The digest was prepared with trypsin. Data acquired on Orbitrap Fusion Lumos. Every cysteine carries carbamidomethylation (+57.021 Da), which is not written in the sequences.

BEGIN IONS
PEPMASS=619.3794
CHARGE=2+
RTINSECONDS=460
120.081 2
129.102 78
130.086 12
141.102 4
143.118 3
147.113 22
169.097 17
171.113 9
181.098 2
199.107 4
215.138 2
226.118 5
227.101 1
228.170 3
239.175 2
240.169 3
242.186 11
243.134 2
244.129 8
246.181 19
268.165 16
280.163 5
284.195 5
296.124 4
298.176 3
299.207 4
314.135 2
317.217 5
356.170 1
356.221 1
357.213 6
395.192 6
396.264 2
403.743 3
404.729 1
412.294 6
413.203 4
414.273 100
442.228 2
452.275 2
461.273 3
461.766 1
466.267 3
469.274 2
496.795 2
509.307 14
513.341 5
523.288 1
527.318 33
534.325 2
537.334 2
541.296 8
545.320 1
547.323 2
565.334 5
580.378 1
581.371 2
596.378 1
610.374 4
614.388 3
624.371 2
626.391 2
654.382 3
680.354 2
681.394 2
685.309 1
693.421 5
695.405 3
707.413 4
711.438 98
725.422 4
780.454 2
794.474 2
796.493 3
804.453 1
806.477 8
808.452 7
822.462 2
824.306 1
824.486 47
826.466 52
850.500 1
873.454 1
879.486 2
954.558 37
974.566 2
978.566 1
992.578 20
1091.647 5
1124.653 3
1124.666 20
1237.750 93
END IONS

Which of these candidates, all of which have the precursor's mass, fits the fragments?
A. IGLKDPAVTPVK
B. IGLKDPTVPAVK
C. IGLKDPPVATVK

B fits best. Matched b and y fragment ions: 19 for A, 23 for B and 17 for C.

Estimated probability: 99%
Fragment assignments:
129.102	y1-H2O
130.086	y1-NH3
141.102	int PA-CO
143.118	a2
147.113	y1
169.097	int PA
171.113	b2
181.098	int PT-H2O
199.107	int PT
228.170	y2-H2O
242.186	int LK
244.129	int KD
246.181	y2
268.165	int VPA
280.163	int PTV-H2O
284.195	b3
296.124	int DPT-H2O
298.176	int PTV
299.207	y3-H2O
314.135	int DPT
317.217	y3
356.221	y7(2+)
357.213	int LKD
403.743	b8-H2O(2+)
404.729	y8-H2O(2+)
412.294	b4
413.203	int DPTV
414.273	y4
442.228	int KDPT
452.275	b9-H2O(2+)
461.273	b9(2+)
466.267	int PTVPA
469.274	y9-NH3(2+)
496.795	b10(2+)
509.307	b5-H2O
513.341	y5
527.318	b5
534.325	y10(2+)
565.334	int PTVPAV
596.378	y6-H2O
610.374	precursor-H2O(2+)
614.388	y6
624.371	b6
693.421	y7-H2O
707.413	b7-H2O
711.438	y7
725.422	b7
796.493	a8
806.477	b8-H2O
808.452	y8-H2O
824.486	b8
826.466	y8
954.558	y9
974.566	b10-H2O
992.578	b10
1091.647	b11
1124.666	y11
1237.750	precursor